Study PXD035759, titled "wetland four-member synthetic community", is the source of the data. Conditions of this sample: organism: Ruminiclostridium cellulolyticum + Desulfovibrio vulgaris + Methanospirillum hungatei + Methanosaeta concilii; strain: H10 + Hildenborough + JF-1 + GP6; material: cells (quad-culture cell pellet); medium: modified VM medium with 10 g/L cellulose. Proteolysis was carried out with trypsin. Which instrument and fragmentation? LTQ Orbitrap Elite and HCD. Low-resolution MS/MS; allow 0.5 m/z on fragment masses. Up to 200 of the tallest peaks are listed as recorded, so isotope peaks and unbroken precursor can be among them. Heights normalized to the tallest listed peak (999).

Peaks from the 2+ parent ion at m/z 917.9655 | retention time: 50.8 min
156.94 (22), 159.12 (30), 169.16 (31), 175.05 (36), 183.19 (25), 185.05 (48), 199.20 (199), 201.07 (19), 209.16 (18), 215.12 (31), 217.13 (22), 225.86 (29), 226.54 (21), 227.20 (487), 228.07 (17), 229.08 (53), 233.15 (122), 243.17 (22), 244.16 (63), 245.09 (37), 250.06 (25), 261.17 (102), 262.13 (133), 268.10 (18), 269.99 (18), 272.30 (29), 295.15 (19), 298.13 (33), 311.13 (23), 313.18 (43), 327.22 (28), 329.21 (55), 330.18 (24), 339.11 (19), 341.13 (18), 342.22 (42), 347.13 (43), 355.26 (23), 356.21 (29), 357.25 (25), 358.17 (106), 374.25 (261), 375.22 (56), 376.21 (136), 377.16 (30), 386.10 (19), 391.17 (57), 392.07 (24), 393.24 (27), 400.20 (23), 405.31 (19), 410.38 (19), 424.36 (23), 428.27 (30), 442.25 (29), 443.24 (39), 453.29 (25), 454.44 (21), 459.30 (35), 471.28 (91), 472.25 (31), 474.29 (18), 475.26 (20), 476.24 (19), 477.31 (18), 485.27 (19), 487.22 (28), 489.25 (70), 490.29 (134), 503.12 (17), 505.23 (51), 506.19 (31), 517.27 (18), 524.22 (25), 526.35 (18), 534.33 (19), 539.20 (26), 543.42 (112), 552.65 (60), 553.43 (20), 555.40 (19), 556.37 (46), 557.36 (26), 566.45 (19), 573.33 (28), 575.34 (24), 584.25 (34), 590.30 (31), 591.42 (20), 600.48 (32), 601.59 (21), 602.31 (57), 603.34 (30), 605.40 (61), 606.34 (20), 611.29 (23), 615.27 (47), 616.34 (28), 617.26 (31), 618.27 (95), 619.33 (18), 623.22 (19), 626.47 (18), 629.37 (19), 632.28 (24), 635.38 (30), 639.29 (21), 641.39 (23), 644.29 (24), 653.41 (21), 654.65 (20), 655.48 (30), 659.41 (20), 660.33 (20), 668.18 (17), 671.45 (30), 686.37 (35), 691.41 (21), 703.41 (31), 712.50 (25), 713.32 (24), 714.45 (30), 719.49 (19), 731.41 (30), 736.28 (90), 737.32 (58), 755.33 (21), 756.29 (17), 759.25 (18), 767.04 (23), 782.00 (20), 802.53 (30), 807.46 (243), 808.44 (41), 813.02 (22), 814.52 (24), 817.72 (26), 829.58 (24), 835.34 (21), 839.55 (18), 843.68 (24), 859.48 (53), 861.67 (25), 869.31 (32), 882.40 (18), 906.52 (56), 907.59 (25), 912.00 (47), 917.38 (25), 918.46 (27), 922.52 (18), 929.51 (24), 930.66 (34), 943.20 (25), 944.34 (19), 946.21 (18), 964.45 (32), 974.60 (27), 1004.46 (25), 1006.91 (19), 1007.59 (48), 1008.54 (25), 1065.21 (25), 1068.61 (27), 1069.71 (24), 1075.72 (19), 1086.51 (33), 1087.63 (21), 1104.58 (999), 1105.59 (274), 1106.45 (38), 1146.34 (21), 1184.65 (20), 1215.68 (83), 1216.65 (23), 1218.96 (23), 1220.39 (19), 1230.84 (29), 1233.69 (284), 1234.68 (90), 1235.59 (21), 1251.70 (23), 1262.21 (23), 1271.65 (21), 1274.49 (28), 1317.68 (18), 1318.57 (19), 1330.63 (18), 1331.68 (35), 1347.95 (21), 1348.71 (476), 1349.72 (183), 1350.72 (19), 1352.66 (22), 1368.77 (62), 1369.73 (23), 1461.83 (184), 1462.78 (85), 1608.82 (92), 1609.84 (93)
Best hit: ILFLDEPTVAMDVESR
Assignment confidence: high
Molecular formula: C81H131N19O27S; Share of listed intensity explained: 50%; Protein match: ABC transporter related (Ccel_3262, B8I0Z5); Protein positions: 156-171; Taxon: Ruminiclostridium cellulolyticum; Precursor neutral mass: 1833.916 Da; Stretches of unproven order: none
Fragment annotation:
1104.58 → y10
227.20 → b2
1348.71 → y12
1233.69 → y11
1105.59 → y10 iso1
374.25 → b3
807.46 → y7
199.20 → a2
1461.83 → y13
1349.72 → y12 iso1
490.29 → y4
262.13 → y2
1609.84 → y14 iso1
1608.82 → y14
736.28 → y6
1234.68 → y11 iso1
1462.78 → y13 iso1
1215.68 → y11-H2O
605.40 → y5
602.31 → b5
391.17 → y3
375.22 → b3 iso1
906.52 → y8
1007.59 → y9
808.44 → y7 iso1
175.05 → y1
703.41 → a6
603.34 → b5 iso1
356.21 → b3-H2O
487.22 → b4
1008.54 → y9 iso1
907.59 → y8 iso1
929.51 → b8
606.34 → y5 iso1